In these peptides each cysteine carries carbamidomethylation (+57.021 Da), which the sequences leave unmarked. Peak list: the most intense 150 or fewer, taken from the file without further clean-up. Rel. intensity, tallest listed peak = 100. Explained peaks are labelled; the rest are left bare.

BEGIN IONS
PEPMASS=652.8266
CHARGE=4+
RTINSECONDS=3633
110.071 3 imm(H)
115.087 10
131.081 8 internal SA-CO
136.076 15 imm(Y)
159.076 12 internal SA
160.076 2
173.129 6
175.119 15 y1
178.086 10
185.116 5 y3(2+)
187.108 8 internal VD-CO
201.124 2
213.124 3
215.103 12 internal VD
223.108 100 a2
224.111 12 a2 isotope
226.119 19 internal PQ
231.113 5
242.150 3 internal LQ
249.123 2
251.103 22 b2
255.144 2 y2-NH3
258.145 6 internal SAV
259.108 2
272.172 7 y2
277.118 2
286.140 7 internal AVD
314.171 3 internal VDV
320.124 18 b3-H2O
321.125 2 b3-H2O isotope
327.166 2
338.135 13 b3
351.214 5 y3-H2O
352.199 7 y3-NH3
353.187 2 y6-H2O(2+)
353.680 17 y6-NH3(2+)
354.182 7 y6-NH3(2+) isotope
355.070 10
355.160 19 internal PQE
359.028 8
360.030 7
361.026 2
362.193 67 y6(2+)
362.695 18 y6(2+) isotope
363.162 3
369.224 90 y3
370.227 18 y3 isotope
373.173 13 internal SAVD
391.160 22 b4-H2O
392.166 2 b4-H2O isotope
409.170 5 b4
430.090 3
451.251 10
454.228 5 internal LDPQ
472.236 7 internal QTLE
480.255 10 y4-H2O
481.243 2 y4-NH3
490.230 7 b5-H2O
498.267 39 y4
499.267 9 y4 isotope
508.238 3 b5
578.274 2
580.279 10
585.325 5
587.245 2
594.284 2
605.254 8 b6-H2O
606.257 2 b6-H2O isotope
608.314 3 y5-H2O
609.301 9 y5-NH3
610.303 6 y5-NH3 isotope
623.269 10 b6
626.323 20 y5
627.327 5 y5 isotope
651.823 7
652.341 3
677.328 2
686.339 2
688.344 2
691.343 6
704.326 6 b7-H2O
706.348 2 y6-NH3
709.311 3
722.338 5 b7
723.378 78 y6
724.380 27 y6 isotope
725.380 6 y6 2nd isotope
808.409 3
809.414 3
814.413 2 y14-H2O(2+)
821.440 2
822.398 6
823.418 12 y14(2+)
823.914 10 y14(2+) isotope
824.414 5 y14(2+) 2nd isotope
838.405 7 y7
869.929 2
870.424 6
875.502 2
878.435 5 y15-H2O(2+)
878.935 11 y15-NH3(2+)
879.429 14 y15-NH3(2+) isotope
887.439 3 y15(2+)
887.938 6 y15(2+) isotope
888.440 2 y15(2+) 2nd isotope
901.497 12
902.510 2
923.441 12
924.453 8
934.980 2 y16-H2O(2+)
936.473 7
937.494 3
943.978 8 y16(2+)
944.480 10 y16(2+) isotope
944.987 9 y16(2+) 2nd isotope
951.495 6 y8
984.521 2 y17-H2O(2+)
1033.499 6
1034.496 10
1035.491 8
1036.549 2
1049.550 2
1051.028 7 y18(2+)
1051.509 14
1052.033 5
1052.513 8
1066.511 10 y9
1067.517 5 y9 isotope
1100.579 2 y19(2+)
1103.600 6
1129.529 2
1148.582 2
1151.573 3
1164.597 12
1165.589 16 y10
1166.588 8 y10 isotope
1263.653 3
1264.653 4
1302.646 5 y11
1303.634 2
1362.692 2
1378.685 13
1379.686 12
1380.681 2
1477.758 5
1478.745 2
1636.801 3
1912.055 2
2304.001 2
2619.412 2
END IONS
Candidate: SYSAVDVLQTLEHVDLDPQEPPR
P(correct): 0.99
Modified residues: none; Formula: C114H178N30O40; Error: -1.7 ppm; From protein: Malonyl-CoA-acyl carrier protein transacylase, mitochondrial (MCAT, Q8IVS2); Organism: Homo sapiens; Precursor neutral mass: 2607.277 Da; Residues whose order the peaks leave open: S1-Y2, T10-E12

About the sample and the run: Taxon: Homo sapiens. Protein cleavage by trypsin. For these spectra the fragmentation method was HCD.